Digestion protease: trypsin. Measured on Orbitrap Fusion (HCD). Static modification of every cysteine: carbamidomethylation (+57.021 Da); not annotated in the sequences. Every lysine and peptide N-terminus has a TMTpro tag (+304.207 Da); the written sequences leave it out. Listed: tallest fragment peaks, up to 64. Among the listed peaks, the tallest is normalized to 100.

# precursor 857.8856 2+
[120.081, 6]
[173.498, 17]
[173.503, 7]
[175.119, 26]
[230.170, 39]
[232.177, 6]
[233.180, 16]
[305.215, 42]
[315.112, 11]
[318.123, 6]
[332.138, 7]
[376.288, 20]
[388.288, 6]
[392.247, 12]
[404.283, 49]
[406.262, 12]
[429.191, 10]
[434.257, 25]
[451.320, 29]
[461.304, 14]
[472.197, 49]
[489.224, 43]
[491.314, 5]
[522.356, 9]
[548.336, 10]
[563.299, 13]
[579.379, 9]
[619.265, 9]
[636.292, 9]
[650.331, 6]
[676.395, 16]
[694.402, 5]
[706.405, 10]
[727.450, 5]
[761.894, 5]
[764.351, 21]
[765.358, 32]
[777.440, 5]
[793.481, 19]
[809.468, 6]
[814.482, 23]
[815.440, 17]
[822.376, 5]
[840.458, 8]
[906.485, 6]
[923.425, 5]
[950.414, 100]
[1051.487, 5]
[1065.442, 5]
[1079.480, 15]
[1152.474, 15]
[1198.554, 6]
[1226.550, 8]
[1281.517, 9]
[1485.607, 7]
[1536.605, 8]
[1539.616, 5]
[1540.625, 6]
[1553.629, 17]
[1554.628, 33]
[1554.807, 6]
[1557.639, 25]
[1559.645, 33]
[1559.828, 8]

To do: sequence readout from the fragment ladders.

The precursor ion (m/z 857.8856, charge 2+) has a neutral mass of 1713.757 Da.

y ions read from the C-terminal end; the starting point is water plus a proton (19.018):
y1 175.119: +156.101 = R
y(n) 489.224: +314.105 = a gap that this step does not resolve
y(n) 636.292: +147.068 = F
y(n) 764.351: +128.059 = Q
y(n) 950.414: +186.063 = a gap (could be W, or A + D, or E + G, in either order)
y(n) 1065.442: +115.028 = D
y(n) 1152.474: +87.032 = S
y(n) 1281.517: +129.043 = E
From the final y ion to the full peptide (MH+): 433.25 = E with the terminal +304.21

b ions: N-terminus first, starting mass one proton (1.007):
b1 434.257: +433.250 = E with the terminal +304.21
b2 563.299: +129.042 = E
b3 650.331: +87.032 = S
b4 765.358: +115.027 = D
b5 822.376: +57.018 = G
b7 1079.480: +257.104 = a gap (could be A + W, or E + Q, in either order)
b8 1226.550: +147.070 = F

The complement of y 764.351 lies 129.04 from b 822.376: E

Putting the steps together: EESDGEQF[314.105 Da]R. This is not a full sequence.

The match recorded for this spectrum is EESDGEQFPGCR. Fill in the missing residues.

PGC[+57.0215] weighs 314.105, for the gap of 314.105.
Calculated mass 1713.759 Da; observed 1713.757 Da.

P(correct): 0.99
Peaks accounted for:
175.119  y1+
489.224  y4+
636.292  y5+
764.351  y6+
950.414  y8+
1065.442  y9+
1152.474  y10+
1281.517  y11+
434.257  b1+
563.299  b2+
650.331  b3+
765.358  b4+
822.376  b5+
1079.480  b7+
1226.550  b8+
318.123  y2-NH3+
472.197  y4-NH3+
619.265  y5-NH3+
406.262  a1+
1051.487  a7+
1198.554  a8+
315.112  PGC internal
120.081  Imm-F
305.215  tag ion
Likely interfering peptide: SVSQAETEGAK, 2+, precursor 857.98. Ions: y1+ 451.320, b2+ 491.314, y2+ 522.356, y3+ 579.379, b4+ 706.405, b5+ 777.440, y5+ 809.468, b6+ 906.485